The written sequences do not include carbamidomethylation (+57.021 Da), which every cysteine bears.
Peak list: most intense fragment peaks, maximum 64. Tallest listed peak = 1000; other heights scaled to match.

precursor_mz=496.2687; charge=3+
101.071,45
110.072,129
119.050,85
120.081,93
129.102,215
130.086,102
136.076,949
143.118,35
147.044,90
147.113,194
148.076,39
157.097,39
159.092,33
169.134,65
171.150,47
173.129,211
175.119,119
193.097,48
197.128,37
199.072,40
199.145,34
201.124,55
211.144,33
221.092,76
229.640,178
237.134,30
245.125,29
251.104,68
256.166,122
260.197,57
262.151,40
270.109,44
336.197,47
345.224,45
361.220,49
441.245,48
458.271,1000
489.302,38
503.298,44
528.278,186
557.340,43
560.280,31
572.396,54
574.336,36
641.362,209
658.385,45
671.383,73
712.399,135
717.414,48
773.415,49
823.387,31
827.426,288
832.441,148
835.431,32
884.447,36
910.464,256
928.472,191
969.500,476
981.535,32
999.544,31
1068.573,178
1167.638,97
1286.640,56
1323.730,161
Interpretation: YGVVVHDEVTGAIK
Estimated probability: 0.99
Modified residues: none
Formula: C67H107N17O21
Precursor mass error: +1.0 ppm
Cleavages seen: 10 of 13
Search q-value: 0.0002
Source protein: mannose-1-phosphate guanylyltransferase (Tb08.26N11.540, Q581X7)
Neutral mass: 1485.784 Da
Stretches of unproven order: E8-V9, T10-A12
Fragment matches:
101.071,45 (?)
110.072,129 (imm H)
119.050,85 (?)
120.081,93 (?)
129.102,215 (y1-H2O)
130.086,102 (y1-NH3)
136.076,949 (imm Y)
143.118,35 (?)
147.044,90 (?)
147.113,194 (y1)
148.076,39 (?)
157.097,39 (?)
159.092,33 (?)
169.134,65 (?)
171.150,47 (?)
173.129,211 (?)
175.119,119 (?)
193.097,48 (a2)
197.128,37 (?)
199.072,40 (?)
199.145,34 (?)
201.124,55 (?)
211.144,33 (?)
221.092,76 (b2)
229.640,178 (?)
237.134,30 (?)
245.125,29 (?)
251.104,68 (?)
256.166,122 (internal GVV)
260.197,57 (y2)
262.151,40 (?)
270.109,44 (?)
336.197,47 (?)
345.224,45 (?)
361.220,49 (?)
441.245,48 (?)
458.271,1000 (?)
489.302,38 (y5)
503.298,44 (?)
528.278,186 (?)
557.340,43 (?)
560.280,31 (?)
572.396,54 (?)
574.336,36 (?)
641.362,209 (?)
658.385,45 (?)
671.383,73 (?)
712.399,135 (?)
717.414,48 (y7)
773.415,49 (?)
823.387,31 (?)
827.426,288 (?)
832.441,148 (y8)
835.431,32 (?)
884.447,36 (?)
910.464,256 (?)
928.472,191 (?)
969.500,476 (y9)
981.535,32 (?)
999.544,31 (?)
1068.573,178 (y10)
1167.638,97 (y11)
1286.640,56 (?)
1323.730,161 (y13)

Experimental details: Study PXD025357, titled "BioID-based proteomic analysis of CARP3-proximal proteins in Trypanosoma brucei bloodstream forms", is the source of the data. Sampled organism(s): Trypanosoma brucei. Recorded for this sample: material: cells; time: bloodstream form. Cleaved with trypsin. Mass spectrometer used: Q Exactive. Multiply charged fragments may be listed at their singly charged m/z, since the data were charge-deconvoluted.